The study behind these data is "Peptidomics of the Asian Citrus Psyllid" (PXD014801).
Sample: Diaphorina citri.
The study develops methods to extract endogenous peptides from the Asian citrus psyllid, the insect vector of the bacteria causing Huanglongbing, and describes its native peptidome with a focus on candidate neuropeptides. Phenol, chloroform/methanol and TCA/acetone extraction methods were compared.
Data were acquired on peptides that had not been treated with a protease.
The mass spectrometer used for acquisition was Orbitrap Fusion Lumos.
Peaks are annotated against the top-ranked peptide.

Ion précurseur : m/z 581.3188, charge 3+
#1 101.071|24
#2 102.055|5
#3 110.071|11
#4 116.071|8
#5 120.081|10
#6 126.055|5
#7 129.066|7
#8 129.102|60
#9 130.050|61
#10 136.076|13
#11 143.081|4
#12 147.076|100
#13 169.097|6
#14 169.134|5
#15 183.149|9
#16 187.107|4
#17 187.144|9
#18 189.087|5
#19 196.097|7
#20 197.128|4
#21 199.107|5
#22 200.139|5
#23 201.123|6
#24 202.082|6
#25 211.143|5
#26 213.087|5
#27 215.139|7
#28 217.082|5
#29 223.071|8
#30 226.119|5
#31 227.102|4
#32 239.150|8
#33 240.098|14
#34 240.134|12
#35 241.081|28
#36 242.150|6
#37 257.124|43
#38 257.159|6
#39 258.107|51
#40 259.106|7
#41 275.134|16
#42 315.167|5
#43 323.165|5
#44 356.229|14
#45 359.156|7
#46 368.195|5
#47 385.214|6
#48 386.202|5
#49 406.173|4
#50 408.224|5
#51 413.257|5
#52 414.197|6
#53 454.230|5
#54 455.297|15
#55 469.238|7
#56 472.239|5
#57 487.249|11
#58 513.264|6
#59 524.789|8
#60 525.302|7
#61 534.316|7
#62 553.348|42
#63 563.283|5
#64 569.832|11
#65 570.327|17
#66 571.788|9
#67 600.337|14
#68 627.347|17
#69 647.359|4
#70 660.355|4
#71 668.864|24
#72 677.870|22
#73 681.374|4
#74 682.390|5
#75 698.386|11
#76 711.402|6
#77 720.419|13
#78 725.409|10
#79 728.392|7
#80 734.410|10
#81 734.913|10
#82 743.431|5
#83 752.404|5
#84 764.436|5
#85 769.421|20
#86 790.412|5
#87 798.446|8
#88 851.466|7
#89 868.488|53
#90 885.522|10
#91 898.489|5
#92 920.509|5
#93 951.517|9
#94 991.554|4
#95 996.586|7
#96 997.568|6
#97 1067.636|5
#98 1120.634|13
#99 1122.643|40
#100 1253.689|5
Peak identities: 147.076 = y1 +Q, 275.134 = y2 +Q, 257.159 = b2 +KQ, 356.229 = b3 +V, 455.297 = b4 +V, 570.327 = b5 +D, 698.386 = b6 +Q, 769.421 = b7 +A, 385.214 = b7 2+, 868.488 = b8 +V, 996.586 = b9 +K, 1067.636 = b10 +A, 534.316 = b10 2+, 569.832 = b11 2+ +A, 1253.689 = b12 +D, 627.347 = b12 2+, 677.870 = b13 2+ +T, 734.410 = b14 2+ +L, 798.446 = b15 2+ +Q, 129.066 = y1-H2O, 130.050 = y1-NH3, 257.124 = y2-H2O, 258.107 = y2-NH3, 472.239 = y4-NH3, 239.150 = b2-H2O, 240.134 = b2-NH3, 120.081 = b2-H2O 2+, 752.404 = b7-NH3, 851.466 = b8-NH3, 525.302 = b10-H2O 2+, 1120.634 = b11-H2O, 668.864 = b13-H2O 2+, 725.409 = b14-H2O 2+, 143.081 = internal AA, 187.144 = internal TL-CO, 189.087 = internal DT-CO, 197.128 = internal TL-H2O, 200.139 = internal KA, 215.139 = internal TL, 217.082 = internal DT, 242.150 = internal LQ, 359.156 = internal AADT, 386.202 = internal KAAD, 414.197 = internal VDQA, 101.071 = Q immonium, 734.913 = b14 2+ isotope
Hits:
1. KQVVDQAVKAADTLQQ | confident, 99%
Elemental formula: C74H128N22O26
Matched intensity: 59%
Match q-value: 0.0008
Measured neutral mass: 1740.935 Da
Residues the ladder does not order: K1-Q2